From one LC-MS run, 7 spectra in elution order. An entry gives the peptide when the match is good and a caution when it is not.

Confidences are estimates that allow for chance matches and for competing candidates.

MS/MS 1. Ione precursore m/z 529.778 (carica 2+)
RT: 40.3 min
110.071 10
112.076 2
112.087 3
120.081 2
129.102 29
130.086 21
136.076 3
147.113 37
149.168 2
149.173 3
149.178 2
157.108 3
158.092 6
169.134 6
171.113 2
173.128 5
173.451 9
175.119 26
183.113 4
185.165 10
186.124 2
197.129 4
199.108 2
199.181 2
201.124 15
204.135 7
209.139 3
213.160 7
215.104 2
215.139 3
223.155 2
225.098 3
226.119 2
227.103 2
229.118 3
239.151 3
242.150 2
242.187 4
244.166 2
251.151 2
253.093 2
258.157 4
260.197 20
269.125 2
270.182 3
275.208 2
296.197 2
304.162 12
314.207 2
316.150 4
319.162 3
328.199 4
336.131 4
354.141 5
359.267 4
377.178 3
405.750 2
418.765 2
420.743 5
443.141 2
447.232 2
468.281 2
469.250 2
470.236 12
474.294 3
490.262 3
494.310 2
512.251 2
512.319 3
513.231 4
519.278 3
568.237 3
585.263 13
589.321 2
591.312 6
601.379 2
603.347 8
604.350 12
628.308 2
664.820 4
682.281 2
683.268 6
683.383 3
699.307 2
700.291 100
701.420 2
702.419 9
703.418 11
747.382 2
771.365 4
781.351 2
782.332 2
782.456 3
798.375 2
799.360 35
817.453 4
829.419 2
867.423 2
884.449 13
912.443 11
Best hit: RTPN(deam)DDVLK
Probability correct: 95%
Modifications: deamidation on N4
Fragment ions: 700.291 b6 | 147.113 y1 | 799.360 b7 | 129.102 y1-H2O | 130.086 y1-NH3 | 260.197 y2 | 884.449 a8 | 585.263 b5 | 470.236 b4 | 912.443 b8 | 185.165 internal VL-CO | 213.160 internal VL | 683.268 b6-NH3 | 359.267 y3 | 242.187 y2-H2O | 258.157 b2 | 771.365 a7 | 474.294 y4 | 112.087 imm(R-NH3) | 568.237 b5-NH3 | 781.351 b7-H2O | 589.321 y5 | 199.108 internal TP | 682.281 b6-H2O | 443.141 internal PN(deam)DD | 171.113 internal TP-CO | 782.332 b7-NH3 | 215.104 internal DV

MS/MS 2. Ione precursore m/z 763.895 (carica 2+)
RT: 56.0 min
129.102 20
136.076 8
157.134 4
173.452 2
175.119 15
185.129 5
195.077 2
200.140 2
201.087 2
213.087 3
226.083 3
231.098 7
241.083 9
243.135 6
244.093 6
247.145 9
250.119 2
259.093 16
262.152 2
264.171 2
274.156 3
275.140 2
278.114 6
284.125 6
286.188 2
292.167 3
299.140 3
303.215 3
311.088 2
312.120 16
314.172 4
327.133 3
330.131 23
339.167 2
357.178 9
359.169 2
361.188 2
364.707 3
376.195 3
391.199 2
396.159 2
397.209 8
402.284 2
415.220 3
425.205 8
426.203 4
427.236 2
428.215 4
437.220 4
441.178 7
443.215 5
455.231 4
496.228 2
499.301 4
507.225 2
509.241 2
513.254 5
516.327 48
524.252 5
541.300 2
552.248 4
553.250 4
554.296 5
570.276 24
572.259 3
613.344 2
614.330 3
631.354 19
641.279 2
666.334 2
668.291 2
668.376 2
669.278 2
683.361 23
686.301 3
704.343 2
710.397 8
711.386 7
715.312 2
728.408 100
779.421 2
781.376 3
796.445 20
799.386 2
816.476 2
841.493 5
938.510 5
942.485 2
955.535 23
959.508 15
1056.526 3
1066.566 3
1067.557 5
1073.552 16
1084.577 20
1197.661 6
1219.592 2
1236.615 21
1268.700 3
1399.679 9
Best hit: EEAIENIPN(deam)NVKR
Probability correct: 50%
Runners-up: EEALENIPN(deam)NVKR [50%]
Fragment ions, taking the likeliest candidate: 728.408 y6 | 516.327 y4 | 955.535 y8 | 330.131 b3 | 1084.577 y9 | 631.354 y5 | 312.120 b3-H2O | 259.093 b2 | 175.119 y1 | 357.178 internal IEN | 241.083 b2-H2O | 425.205 b4-H2O | 231.098 a2 | 711.386 y6-NH3 | 244.093 internal EN | 243.135 internal IE | 1197.661 y10 | 841.493 y7 | 185.129 internal AI | 1067.557 y9-NH3 | 443.215 b4 | 554.296 internal PN(deam)NVK | 938.510 y8-NH3 | 428.215 internal AIEN | 157.134 internal AI-CO | 314.172 internal EAI | 499.301 y4-NH3 | 426.203 internal PN(deam)NV | 327.133 internal PN(deam)N | 686.301 b6 | 614.330 y5-NH3 | 213.087 internal PN(deam) | 1268.700 y11 | 1066.566 y9-H2O | 572.259 b5 | 781.376 b7-H2O | 226.083 internal EN-H2O | 303.215 y2 | 364.707 y6^2 | 415.220 a4 | 669.278 b6-NH3 | 201.087 internal EA | 402.284 y3 | 799.386 b7 | 339.167 internal IEN-H2O | 286.188 y2-NH3 | 668.291 b6-H2O

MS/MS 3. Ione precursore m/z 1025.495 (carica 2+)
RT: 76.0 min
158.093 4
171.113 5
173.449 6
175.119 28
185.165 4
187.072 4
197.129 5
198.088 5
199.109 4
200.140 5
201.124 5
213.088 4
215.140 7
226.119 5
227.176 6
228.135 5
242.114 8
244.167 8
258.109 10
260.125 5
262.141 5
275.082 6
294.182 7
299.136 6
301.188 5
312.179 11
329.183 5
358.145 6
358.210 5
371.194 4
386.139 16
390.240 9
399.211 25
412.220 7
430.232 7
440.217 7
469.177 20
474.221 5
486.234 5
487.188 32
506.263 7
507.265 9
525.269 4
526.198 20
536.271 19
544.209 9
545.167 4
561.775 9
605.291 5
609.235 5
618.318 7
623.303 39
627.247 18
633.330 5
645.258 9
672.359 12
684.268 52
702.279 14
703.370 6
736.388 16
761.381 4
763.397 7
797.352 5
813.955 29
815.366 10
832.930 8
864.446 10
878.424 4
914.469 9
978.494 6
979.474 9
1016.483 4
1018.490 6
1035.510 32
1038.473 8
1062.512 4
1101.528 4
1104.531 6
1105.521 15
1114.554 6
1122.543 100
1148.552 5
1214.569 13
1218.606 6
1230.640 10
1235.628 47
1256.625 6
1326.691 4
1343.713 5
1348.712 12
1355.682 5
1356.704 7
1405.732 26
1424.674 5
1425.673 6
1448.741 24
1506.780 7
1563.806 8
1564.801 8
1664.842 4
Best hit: C(pyrocam)EITGTGLISGNQISHSHR
Probability correct: 70%
Fragment ions: 1122.543 y10 | 684.268 b7-H2O | 1235.628 y11 | 623.303 y5 | 487.188 b4 | 1035.510 y9 | 175.119 y1 | 1405.732 y13 | 399.211 y3 | 469.177 b4-H2O | 526.198 b5-H2O | 536.271 y4 | 627.247 b6-H2O | 386.139 b3 | 736.388 y6 | 1105.521 y10-NH3 | 702.279 b7 | 1348.712 y12 | 312.179 y2 | 864.446 y7 | 815.366 b8 | 544.209 b5 | 561.775 y10^2 | 645.258 b6 | 1564.801 y15 13C | 242.114 internal TGT-H2O | 832.930 y16^2 | 1563.806 y15 | 215.140 internal IT | 618.318 y11^2 | 1506.780 y14 | 1104.531 y10-H2O | 227.176 internal LI | 358.145 a3 | 1218.606 y11-NH3 | 978.494 y8 | 1018.490 y9-NH3 | 703.370 y13^2 | 329.183 internal QIS | 797.352 b8-H2O | 197.129 internal IT-H2O | 171.113 internal GL | 605.291 y5-H2O | 201.124 internal IS | 260.125 internal TGT | 158.093 y1-NH3 | 1664.842 y16 | 1016.483 p-H2O^2

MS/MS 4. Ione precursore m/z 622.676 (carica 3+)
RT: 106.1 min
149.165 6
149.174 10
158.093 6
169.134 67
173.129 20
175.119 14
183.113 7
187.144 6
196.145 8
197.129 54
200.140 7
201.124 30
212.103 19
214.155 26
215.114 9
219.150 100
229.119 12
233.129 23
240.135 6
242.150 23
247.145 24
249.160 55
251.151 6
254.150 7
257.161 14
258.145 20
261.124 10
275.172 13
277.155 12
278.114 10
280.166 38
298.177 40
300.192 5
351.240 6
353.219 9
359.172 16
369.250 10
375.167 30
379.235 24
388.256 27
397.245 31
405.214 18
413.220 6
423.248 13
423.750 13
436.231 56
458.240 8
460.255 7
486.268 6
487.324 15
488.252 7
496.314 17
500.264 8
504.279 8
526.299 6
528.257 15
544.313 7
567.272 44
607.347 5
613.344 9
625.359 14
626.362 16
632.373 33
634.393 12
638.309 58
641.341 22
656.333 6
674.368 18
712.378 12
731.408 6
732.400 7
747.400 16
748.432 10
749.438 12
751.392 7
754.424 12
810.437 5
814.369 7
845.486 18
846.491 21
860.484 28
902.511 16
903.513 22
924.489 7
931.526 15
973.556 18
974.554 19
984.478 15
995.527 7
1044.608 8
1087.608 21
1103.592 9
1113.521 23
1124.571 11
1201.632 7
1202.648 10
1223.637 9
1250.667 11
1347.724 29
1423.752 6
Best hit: FVPVTVVEAGPNFVLQK with a sodium ion in place of a proton (+21.982 Da); the site is not settled
Probability correct: 90%
Fragment ions: 219.150 a2 | 298.177 internal PVT | 280.166 internal PVT-H2O | 397.245 internal VPVT | 388.256 y3 | 247.145 b2 | 258.145 y2-NH3 | 974.554 y9 13C | 973.556 y9 | 845.486 y7 | 496.314 internal PVTVV | 359.172 internal PNF | 902.511 y8 | 487.324 y4 | 257.161 y2-H2O | 275.172 y2 | 423.750 y7^2 13C | 423.248 y7^2 | 634.393 y5 | 712.378 y13^2 | 1124.571 y10 | 748.432 y6 | 1223.637 y11 | 458.240 internal PNFV | 544.313 b5 | 731.408 y6-NH3 | 526.299 b5-H2O | 1423.752 y13 | 300.192 internal VTV | 810.437 y15^2

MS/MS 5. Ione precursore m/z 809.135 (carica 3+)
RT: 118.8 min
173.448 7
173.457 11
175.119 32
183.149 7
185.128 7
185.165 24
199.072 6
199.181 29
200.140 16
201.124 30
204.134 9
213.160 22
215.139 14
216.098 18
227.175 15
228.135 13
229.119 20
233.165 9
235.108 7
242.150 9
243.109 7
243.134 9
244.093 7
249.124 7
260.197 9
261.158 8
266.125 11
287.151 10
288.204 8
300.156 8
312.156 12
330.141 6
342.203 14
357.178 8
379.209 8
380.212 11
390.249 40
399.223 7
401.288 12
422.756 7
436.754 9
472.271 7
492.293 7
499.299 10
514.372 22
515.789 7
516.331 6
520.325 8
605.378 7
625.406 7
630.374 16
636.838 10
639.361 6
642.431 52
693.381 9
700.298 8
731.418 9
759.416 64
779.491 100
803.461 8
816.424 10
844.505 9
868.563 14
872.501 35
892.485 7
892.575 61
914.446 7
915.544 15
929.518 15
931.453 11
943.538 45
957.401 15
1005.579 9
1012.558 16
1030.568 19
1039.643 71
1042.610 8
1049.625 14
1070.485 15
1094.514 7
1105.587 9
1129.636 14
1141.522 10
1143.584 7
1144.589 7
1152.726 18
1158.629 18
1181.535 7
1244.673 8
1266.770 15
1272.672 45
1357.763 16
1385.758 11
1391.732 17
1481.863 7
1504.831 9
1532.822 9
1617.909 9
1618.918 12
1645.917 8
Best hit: FRVINELASQNLFIHQLLIR as its M+1 isotope
Probability correct: 99%
Modifications: none
Fragment ions: 779.491 y6 | 1039.643 y8 | 759.416 b6 | 892.575 y7 | 642.431 y5 | 943.538 b8 | 1272.672 b11 | 390.249 y6^2 | 872.501 b7 | 175.119 y1 | 199.181 internal LL-CO | 185.165 internal VI-CO | 514.372 y4 | 213.160 internal VI | 1030.568 b9 | 1158.629 b10 | 1152.726 y9 | 216.098 internal SQ | 200.140 internal IN-CO | 1012.558 b17^2 | 630.374 b5 | 1357.763 a12 | 227.175 internal LL | 915.544 a8 | 1266.770 y10 | 215.139 internal EL-CO | 228.135 internal IN | 401.288 y3 | 1618.918 a14 13C | 380.212 b6^2 | 1385.758 b12 | 266.125 internal HQ | 636.838 b11^2 | 499.299 b4-NH3 | 287.151 b2-NH3 | 693.381 b12^2 | 233.165 internal LF-CO | 1617.909 a14 | 436.754 b7^2 | 1504.831 a13 | 242.150 internal QL | 243.134 internal EL | 844.505 a7 | 1532.822 b13 | 731.418 a6 | 288.204 y2 | 1244.673 a11 | 357.178 internal INE | 520.325 y8^2 | 261.158 internal LF | 1645.917 b14 | 379.209 internal IHQ | 1481.863 y12 | 492.293 internal IHQL | 472.271 b8^2 | 515.789 b9^2 | 243.109 internal QN | 244.093 internal NE | 185.128 internal LA | 625.406 y5-NH3 | 516.331 b4 | 330.141 internal SQN

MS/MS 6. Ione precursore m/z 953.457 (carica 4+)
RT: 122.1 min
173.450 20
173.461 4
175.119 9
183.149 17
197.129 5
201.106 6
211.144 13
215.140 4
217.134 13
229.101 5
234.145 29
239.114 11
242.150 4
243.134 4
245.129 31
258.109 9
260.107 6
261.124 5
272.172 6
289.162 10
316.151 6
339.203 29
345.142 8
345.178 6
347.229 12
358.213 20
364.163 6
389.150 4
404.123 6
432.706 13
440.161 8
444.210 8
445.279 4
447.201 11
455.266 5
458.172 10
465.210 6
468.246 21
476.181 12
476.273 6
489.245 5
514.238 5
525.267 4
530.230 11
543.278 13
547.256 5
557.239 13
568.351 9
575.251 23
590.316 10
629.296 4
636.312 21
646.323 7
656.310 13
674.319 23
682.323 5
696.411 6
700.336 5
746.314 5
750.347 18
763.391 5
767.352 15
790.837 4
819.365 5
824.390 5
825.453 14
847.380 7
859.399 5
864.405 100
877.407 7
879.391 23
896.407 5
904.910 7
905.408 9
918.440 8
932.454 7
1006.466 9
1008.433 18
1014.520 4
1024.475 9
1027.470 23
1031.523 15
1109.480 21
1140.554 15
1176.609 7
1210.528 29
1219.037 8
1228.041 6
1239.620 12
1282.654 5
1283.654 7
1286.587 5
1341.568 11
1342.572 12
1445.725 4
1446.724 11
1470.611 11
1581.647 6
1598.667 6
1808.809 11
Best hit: EPHTPDSIFPNNWFSTHYSNTVVLYPMFAENR
Probability correct: 90%
Modifications: none
Fragment ions: 864.405 y7 | 1027.470 y8 | 636.312 y5 | 358.213 internal IFP | 1140.554 y9 | 767.352 y6 | 432.706 y7^2 | 1239.620 y10 | 447.201 b4-H2O | 289.162 y2 | 1024.475 b9 | 1006.466 b9-H2O | 175.119 y1 | 877.407 b8 | 847.380 y7-NH3 | 465.210 b4 | 316.151 internal DSI | 364.163 b3 | 1228.041 b21-H2O^2 | 746.314 b7-H2O | 489.245 y4 | 514.238 y8^2 | 1286.587 b22^2

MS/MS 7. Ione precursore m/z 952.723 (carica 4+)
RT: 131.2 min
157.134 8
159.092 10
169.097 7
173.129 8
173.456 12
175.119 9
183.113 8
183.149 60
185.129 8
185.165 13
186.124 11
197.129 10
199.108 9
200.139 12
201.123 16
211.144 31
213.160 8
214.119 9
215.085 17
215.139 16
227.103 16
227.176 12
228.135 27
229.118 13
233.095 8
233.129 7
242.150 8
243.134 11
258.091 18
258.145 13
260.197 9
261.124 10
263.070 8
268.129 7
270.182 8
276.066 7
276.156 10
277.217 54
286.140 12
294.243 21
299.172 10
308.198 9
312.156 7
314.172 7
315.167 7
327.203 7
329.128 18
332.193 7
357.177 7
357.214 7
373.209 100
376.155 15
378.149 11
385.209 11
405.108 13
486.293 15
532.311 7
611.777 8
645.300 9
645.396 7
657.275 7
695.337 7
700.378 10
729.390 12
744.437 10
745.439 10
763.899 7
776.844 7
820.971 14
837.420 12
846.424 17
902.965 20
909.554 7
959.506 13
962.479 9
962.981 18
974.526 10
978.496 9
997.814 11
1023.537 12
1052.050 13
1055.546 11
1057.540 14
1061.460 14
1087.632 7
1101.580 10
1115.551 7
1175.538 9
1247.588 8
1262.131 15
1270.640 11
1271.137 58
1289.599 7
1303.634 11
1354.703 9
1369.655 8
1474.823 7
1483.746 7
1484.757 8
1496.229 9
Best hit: MTYPLPIPSTVIGALHNIC(cam)GYTEYHSMDISIQGK as its M+1 isotope
Probability correct: 75%
Runners-up: MTYPLPIPSTIIGALHNIC(cam)GYTDYHSMDISIQGK as its M+1 isotope [15%]
Fragment ions, taking the likeliest candidate: 215.085 b2-H2O | 258.145 y5-NH3^2 | 997.814 y27^3 | 186.124 y2-H2O | 378.149 b3-H2O | 1101.580 b10 | 1496.229 y27^2 | 978.496 y9 | 233.095 b2 | 1247.588 y22^2 | 695.337 y12-H2O^2 | 532.311 y5 | 315.167 y3-NH3 | 1115.551 y10 | 645.396 y6 | 332.193 y3

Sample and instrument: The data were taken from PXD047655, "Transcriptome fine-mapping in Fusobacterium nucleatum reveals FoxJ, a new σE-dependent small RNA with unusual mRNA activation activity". The biological source of the sample is Fusobacterium nucleatum subsp. nucleatum ATCC 23726. The sample: strain: ATCC 23726; material: cells; genome: NZ_CP028109.1. Enzyme used for proteolysis: trypsin. Run on Orbitrap Fusion, fragmented with HCD.